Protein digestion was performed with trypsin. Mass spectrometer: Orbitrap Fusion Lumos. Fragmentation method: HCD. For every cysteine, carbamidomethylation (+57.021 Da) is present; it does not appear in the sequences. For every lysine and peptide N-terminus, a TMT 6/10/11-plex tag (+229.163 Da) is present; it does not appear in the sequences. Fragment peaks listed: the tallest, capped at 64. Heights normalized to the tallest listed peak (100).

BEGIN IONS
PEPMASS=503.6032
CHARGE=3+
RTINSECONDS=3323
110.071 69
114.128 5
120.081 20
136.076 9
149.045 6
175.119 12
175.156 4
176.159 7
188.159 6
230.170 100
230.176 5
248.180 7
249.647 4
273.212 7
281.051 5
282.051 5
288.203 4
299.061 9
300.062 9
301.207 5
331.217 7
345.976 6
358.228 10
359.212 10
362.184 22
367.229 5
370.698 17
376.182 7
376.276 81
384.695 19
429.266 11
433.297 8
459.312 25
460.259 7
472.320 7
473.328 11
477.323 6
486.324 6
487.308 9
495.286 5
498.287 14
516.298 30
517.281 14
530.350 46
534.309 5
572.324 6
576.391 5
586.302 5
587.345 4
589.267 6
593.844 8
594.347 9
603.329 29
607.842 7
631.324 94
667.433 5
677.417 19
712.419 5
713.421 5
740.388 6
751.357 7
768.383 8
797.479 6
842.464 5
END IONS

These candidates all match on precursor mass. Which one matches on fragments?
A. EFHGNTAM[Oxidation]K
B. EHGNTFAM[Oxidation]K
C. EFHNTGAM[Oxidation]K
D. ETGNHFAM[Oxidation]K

D - ETGNHFAM[Oxidation]K.

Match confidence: 0.99
Annotated peaks: y1 376.276, y3 594.347, b1 359.212, b2 460.259, b3 517.281, b4 631.324, b5 768.383, b5^2 384.695, y2-64 459.312, y3-64 530.350, y4-64 677.417, b5-17 751.357, b5-17^2 376.182, a1 331.217, a4 603.329, a5 740.388, H immonium 110.071, F immonium 120.081, intact tag 230.170